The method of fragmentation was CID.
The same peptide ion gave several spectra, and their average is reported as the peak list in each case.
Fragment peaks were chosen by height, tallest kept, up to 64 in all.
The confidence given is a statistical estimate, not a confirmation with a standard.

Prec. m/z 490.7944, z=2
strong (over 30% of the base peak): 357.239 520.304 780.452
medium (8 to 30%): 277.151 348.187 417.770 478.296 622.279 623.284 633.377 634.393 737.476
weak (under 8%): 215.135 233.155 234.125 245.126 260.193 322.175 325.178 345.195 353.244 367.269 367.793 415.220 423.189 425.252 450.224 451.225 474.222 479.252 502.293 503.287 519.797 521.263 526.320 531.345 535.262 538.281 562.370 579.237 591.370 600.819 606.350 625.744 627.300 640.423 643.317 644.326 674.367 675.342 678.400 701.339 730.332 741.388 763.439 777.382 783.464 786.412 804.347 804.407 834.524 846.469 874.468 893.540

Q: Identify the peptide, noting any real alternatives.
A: SIFIYPIK, fairly high, 85% / SLFIYPLK, very low, 10%

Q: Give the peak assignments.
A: 260.193 (y2), 277.151 (int(IY)), 348.187 (b3), 357.239 (y3), 502.293 (y4-H2O), 503.287 (y4-NH3), 520.304 (y4), 521.263 (int(FIYP)), 633.377 (y5), 763.439 (y6-NH3), 780.452 (y6), 893.540 (y7)